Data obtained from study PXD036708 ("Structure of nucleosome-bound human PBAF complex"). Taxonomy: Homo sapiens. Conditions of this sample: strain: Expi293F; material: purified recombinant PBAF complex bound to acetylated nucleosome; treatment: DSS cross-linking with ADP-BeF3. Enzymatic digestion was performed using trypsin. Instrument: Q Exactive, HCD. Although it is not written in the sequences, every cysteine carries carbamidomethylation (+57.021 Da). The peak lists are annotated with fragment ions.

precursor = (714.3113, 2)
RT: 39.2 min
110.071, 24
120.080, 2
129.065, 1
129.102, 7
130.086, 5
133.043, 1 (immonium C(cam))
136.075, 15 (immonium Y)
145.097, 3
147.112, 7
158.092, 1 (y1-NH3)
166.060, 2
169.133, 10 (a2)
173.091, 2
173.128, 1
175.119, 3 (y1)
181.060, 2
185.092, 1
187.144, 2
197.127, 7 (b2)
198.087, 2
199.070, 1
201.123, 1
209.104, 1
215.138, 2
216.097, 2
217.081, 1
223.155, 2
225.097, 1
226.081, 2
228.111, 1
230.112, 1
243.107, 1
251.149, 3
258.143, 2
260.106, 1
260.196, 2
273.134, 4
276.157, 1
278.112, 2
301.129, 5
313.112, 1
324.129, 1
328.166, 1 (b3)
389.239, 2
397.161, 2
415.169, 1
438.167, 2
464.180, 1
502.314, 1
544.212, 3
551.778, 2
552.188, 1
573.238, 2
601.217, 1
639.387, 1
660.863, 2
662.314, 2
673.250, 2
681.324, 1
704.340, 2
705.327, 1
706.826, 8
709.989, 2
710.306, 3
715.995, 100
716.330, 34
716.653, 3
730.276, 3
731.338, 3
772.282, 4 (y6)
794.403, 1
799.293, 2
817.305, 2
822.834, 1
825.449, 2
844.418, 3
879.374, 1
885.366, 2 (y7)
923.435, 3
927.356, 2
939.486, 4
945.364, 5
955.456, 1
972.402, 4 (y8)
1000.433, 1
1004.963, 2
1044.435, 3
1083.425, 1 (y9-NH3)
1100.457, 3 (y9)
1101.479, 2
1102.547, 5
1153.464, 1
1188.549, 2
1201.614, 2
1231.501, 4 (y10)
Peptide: PVMQSLGYCCGR
Match probability: 0.90
Modifications: only the fixed ones | Formula: C58H94N18O18S3 | Share of listed intensity explained: 15% | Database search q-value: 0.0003 | Neutral mass: 1426.608 Da